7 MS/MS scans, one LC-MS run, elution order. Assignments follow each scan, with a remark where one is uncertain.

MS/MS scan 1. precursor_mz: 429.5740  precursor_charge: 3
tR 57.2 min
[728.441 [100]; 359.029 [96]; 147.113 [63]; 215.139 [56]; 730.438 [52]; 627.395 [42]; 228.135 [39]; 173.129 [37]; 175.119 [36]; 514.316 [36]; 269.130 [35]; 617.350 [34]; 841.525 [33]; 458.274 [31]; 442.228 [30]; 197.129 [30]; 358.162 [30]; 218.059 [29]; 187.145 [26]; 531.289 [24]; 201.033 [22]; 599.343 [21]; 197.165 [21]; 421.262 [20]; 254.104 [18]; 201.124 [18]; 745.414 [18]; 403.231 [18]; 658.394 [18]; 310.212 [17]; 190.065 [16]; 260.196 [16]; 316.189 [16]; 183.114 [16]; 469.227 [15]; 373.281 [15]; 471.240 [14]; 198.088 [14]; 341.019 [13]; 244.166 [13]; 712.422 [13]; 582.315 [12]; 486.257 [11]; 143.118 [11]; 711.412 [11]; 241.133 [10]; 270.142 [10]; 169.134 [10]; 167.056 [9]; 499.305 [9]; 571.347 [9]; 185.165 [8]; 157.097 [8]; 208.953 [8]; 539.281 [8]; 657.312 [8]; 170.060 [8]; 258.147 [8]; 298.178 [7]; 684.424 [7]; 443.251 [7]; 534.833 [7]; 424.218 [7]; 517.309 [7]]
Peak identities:
728.441	y6+
147.113	y1+
627.395	y5+
228.135	int AGV
514.316	y4+
841.525	y7+
218.059	b2+
421.262	y7++
190.065	a2+
244.166	y2+
712.422	y6-NH3+ 13C
711.412	y6-NH3+
499.305	y9++
534.833	y10++
Proposed peptide: GC(cam)AGVITLNRPK as its M+1 isotope, 99%
PTMs: carbamidomethylation on C2
Species: Rattus norvegicus

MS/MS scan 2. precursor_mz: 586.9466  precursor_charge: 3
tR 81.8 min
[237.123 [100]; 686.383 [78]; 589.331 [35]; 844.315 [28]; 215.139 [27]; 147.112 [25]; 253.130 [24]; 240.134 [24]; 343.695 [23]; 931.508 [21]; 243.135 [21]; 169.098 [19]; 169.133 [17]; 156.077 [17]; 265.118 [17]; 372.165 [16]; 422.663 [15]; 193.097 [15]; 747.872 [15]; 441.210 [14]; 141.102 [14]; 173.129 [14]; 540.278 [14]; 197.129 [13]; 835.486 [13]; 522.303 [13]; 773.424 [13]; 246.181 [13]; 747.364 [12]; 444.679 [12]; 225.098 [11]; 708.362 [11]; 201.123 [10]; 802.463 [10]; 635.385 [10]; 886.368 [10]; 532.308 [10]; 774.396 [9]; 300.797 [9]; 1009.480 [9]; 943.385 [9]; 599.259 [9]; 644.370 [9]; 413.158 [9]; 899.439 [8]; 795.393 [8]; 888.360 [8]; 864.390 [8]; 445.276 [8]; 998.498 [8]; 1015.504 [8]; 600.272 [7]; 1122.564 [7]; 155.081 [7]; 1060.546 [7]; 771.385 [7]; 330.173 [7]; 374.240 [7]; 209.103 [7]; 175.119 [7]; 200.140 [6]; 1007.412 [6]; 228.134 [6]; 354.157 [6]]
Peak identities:
253.130	y2+
169.098	b2+
156.077	y1+
141.102	a2+
599.259	y5+
413.158	y3+
1007.412	y9+
Proposed peptide: APVIFSHSSAYSVC(cam)PH, 80%

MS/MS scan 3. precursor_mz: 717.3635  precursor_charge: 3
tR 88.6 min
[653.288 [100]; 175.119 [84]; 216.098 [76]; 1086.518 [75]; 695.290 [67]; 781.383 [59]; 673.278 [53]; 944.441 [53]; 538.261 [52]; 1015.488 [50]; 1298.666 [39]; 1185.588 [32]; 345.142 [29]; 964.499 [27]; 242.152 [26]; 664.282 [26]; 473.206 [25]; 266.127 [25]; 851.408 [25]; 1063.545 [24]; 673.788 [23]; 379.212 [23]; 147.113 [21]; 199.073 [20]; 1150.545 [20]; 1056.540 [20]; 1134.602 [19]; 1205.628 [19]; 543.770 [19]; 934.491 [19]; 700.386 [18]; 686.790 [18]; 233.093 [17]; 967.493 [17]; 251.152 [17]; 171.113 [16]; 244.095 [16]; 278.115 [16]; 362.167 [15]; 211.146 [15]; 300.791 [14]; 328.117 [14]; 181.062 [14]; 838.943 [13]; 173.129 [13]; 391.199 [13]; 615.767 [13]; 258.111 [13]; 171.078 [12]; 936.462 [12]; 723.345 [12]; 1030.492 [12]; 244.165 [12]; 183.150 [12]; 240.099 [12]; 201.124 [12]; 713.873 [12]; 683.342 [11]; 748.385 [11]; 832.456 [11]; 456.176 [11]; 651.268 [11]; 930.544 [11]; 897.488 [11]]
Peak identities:
653.288	y5+
175.119	y1+
216.098	b2+
1086.518	y9+
781.383	y6+
944.441	y7+
538.261	y4+
1015.488	y8+
1298.666	y11+
1185.588	y10+
345.142	b3+
964.499	b8+
242.152	int QI
473.206	b4+
266.127	int HQ
851.408	b7+
1063.545	b9+
379.212	int QIH
199.073	b2-NH3+
1134.602	b10+
1205.628	b11+
543.770	y9++
967.493	y16++
251.152	int IH
171.113	int VA
244.095	int NE
328.117	b3-NH3+
838.943	y14++
391.199	y6++
258.111	int EQ
723.345	b6+
240.099	int EQ-H2O
713.873	y12++
683.342	y17+++
456.176	b4-NH3+
Proposed peptide: TNEQIHQLVAAYKDAYER as its M+1 isotope, 99%
PTMs: none

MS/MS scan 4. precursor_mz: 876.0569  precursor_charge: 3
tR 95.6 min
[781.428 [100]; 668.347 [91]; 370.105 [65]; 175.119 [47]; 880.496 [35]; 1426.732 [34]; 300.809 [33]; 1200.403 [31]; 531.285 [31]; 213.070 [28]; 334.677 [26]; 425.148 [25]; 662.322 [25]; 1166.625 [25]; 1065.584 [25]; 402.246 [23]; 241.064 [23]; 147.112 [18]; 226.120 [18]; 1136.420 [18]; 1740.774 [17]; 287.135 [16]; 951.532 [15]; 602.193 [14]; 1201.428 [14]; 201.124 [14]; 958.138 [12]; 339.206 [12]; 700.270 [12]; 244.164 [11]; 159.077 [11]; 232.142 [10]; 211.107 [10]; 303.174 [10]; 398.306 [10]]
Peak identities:
781.428	y6+
668.347	y5+
370.105	b3+
175.119	y1+
880.496	y7+
1426.732	y12+
1200.403	b10+
531.285	y4+
213.070	a2+
334.677	y5++
1166.625	y10+
1065.584	y9+
402.246	y3+
241.064	b2+
287.135	int TNA
951.532	y8+
602.193	b5+
303.174	y2+
Proposed peptide: C(pyrocam)PEMTDQAHM(ox)PYTNAVIHEVQR, 60%; else C(pyrocam)PEM(ox)TDQAHMPYTNAVIHEVQR, 10%

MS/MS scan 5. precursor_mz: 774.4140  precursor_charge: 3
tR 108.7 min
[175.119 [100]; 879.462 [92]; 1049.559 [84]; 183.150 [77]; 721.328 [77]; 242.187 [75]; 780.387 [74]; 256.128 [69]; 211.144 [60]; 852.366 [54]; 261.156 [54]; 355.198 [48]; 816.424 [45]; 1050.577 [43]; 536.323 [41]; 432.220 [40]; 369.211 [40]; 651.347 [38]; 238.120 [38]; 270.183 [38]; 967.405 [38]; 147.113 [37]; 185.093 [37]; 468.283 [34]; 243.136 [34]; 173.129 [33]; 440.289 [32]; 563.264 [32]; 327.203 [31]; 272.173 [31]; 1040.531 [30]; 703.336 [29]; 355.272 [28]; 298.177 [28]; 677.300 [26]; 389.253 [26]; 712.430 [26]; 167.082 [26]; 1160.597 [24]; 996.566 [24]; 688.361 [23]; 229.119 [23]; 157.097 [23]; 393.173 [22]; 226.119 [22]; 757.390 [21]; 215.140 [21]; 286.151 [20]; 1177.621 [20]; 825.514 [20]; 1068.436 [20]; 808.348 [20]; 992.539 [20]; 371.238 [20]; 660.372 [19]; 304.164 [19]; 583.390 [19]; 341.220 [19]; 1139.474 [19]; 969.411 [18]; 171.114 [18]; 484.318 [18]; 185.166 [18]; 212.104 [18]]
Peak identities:
879.462	y7+
1049.559	y9+
242.187	b2+
780.387	y6+
261.156	y2+
536.323	y4+
651.347	y5+
270.183	int GLV
147.113	y1+
355.272	b3+
389.253	y3+
712.430	b6+
1160.597	y10-NH3+
996.566	b9+
1177.621	y10+
825.514	b7+
992.539	y8+
583.390	b5+
484.318	b4+
Proposed peptide: LKLEVELGNM(ox)QGLVEDFKNK as its M+1 isotope, 99%
PTMs: oxidation on M10
Species: Rattus norvegicus

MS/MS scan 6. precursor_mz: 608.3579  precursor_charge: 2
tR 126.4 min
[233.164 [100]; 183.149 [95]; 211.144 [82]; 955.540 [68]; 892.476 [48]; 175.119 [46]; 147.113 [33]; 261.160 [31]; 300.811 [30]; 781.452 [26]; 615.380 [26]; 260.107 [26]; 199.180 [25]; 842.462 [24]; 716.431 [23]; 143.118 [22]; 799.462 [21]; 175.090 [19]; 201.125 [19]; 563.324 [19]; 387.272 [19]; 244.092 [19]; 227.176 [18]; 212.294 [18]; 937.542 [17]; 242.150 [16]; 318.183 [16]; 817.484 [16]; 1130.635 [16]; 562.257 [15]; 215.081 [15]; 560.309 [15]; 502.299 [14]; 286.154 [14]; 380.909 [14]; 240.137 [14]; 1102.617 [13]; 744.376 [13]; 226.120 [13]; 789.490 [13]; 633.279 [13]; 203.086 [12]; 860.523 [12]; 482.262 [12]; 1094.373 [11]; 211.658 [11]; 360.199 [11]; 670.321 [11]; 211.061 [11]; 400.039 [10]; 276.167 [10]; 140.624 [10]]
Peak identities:
233.164	a2+
955.540	y9+
175.119	y1+
261.160	b2+
781.452	y7-H2O+
615.380	y5+
716.431	y6+
799.462	y7+
387.272	y3+
937.542	y9-H2O+
318.183	b3+
502.299	y4+
1102.617	y10+
Proposed peptide: IFGVT(-h2o)TLDIVR, 85%
PTMs: dehydration on T5

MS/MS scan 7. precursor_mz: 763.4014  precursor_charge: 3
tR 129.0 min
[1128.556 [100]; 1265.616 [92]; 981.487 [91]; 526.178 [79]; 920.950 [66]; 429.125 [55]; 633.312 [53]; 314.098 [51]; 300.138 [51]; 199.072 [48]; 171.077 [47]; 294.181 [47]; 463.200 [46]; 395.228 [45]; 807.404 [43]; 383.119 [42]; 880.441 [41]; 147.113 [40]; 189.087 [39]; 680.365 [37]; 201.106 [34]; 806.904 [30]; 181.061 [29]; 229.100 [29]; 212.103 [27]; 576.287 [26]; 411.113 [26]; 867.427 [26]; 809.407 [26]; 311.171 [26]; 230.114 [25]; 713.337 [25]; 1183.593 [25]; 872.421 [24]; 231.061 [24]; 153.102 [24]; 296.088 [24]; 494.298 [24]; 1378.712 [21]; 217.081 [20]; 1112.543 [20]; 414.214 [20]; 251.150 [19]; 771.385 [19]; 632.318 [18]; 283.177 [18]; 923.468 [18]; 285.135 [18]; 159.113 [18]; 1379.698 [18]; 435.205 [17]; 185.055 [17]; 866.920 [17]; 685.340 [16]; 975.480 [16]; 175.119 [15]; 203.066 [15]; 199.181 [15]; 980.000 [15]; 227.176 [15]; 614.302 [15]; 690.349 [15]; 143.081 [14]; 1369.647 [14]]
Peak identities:
147.113	y1+
212.103	b3-H2O+
867.427	y14++ 13C
311.171	b4-H2O+
230.114	b3+
1183.593	y10+
1112.543	y9+
632.318	y5+
923.468	y15++
866.920	y14++
685.340	y11++
975.480	y8+
980.000	y16++
143.081	b2+
1369.647	y11+
Proposed peptide: AASVLLYSLWAHTELHNAYK as its M+1 isotope, 90%
PTMs: none
Species: Rattus norvegicus

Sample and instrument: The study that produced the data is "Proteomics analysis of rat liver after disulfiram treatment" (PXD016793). Biological source: Rattus norvegicus. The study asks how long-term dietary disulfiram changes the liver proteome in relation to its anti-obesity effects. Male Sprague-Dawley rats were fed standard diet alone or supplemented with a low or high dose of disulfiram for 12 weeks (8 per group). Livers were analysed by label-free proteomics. Recorded for this sample: strain: Sprague-Dawley; material: liver; treatment: disulfiram; dose: 100 mg/kg body weight; medium: standard diet; time: 12 weeks. Digestion protease: trypsin. Run on Q Exactive, fragmented with HCD.